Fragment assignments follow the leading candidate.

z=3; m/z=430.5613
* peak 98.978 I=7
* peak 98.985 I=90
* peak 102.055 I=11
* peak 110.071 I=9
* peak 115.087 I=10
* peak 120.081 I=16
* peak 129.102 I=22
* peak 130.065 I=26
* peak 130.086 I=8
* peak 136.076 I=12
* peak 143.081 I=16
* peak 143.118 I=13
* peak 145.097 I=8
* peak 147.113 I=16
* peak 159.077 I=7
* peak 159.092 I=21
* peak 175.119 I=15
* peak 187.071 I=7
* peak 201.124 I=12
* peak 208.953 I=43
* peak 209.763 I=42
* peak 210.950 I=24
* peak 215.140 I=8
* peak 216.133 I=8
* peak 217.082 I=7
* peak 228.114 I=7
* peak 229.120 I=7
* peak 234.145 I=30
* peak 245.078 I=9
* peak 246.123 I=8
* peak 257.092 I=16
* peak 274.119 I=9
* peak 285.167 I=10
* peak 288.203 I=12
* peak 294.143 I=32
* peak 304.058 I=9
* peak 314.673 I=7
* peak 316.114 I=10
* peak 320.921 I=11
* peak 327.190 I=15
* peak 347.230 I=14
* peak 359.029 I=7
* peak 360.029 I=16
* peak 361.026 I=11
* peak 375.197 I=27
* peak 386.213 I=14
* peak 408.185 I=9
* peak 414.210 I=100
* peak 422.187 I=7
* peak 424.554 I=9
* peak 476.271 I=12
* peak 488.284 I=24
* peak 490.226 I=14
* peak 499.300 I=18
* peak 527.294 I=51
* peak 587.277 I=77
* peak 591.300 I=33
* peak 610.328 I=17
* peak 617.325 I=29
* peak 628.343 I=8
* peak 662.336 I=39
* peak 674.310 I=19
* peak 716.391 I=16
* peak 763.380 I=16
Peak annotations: y1 +K 147.113, y2 +S 234.145, y3 +I 347.230, y4 +E 476.271, y5 +D 591.300, y6 +A 662.336, y7 +T 763.380, b3 +RAG 285.167, b4 +E 414.210, b5 +L 527.294, b6 +T 628.343, b6++ 314.673, y1-H2O 129.102, y1-NH3 130.086, y2-H2O 216.133, b6-H2O 610.328, a4 386.213, a5 499.300, prec-H2O+++ 424.554, internal-ADE 316.114, immonium E 102.055
Match: RAGELTADEISK 99%
Modified residues: none | Elemental formula: C53H92N16O21 | Monoisotopic mass: 1288.6623 Da | Error: -0.2 ppm | Explained intensity: 37% | Bond coverage: 9 of 11 | Protein match: Ribosomal protein RPS18 (RPS18, A0A125YQU0) | Residues: 57-68 | Species: Toxoplasma gondii | Precursor neutral mass: 1288.662 Da

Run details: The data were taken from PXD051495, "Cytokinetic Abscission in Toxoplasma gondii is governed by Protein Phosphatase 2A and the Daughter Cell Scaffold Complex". The sample comes from Toxoplasma gondii. Digestion: trypsin. Spectrometer: Q Exactive HF.